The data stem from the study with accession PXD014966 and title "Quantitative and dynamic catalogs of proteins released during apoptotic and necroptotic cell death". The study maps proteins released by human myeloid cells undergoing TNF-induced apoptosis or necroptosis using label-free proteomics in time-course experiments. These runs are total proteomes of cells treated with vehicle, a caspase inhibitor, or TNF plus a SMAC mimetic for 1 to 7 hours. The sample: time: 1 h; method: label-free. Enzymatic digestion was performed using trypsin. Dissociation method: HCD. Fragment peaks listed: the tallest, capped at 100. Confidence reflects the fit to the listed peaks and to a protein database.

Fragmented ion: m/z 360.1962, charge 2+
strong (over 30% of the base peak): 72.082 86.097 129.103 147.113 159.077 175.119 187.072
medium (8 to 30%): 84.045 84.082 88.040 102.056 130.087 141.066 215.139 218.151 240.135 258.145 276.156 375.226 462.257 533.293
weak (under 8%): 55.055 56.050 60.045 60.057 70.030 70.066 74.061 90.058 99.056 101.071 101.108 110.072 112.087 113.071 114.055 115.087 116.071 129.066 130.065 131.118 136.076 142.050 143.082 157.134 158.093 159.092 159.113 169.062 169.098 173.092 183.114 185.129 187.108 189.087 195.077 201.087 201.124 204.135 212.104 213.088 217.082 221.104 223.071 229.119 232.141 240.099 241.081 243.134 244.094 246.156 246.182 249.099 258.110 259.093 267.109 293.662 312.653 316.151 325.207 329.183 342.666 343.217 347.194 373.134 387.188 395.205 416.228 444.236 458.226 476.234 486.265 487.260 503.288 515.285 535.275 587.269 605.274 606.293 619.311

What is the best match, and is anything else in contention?
SAVVMGR (highly likely)

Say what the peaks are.
60.045: a1, 72.082: immonium V, 112.087: immonium R-17, 141.066: b2-18, 158.093: y1-17, 159.077: b2, 175.119: y1, 232.141: y2, 240.135: b3-18, 258.145: b3

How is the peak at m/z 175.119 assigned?
m/z 175.119 is identified as y1, representing the last residue (R), charge 1+.

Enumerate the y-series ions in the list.
y1 and y2.

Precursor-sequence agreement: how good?
The expected m/z is 360.1971, making the error -2.4 ppm.